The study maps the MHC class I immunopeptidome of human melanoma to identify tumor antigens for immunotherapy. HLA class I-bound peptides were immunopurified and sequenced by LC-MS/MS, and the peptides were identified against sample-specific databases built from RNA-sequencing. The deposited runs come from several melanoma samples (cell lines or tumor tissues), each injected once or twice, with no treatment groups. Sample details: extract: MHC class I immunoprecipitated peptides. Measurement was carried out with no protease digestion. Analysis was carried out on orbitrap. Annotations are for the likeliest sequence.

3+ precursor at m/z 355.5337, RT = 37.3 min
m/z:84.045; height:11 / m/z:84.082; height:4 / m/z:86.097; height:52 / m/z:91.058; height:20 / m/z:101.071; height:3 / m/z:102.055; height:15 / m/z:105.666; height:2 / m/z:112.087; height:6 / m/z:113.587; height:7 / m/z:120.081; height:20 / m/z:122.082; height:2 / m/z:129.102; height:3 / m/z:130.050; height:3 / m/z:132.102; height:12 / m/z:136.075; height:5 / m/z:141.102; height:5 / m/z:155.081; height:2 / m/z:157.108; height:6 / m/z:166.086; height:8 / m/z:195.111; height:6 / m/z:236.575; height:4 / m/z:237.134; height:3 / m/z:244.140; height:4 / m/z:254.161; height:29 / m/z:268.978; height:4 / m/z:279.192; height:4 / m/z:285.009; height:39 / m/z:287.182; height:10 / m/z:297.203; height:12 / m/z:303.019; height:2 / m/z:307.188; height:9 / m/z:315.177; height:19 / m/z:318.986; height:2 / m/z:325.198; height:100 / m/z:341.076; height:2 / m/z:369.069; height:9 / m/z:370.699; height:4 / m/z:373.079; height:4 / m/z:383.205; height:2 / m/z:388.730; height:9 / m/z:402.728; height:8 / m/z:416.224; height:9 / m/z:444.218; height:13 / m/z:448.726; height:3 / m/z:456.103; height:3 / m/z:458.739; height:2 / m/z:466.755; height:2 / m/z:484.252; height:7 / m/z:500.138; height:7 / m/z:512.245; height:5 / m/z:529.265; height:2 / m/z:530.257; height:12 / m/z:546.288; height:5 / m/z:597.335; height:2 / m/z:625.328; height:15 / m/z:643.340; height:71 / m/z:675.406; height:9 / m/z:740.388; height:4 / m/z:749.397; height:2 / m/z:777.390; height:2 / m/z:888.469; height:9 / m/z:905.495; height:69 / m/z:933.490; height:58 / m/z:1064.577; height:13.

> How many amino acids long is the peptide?
A total of 9 residues.

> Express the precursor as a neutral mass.
Computed: 1063.579 Da. Method: (m/z − 1.00728) × 3.

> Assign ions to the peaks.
{"84.045": "imm E-H2O", "86.097": "imm L/I", "102.055": "imm E", "112.087": "imm R-NH3", "132.102": "y1", "195.111": "int(PP)", "237.134": "b2-NH3", "254.161": "b2", "297.203": "a3", "307.188": "b3-H2O", "325.198": "b3", "370.699": "y6²⁺", "383.205": "int(PRE)", "402.728": "b7²⁺", "458.739": "b8-NH3²⁺", "512.245": "int(PREE)", "529.265": "y4-NH3", "546.288": "y4", "625.328": "y5-H2O", "643.340": "y5", "675.406": "b6", "740.388": "y6", "905.495": "a8", "933.490": "b8", "1064.577": "p"}

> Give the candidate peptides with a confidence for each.
RPAPPREEI
Chance of being right: 0.99
Could also be: n/a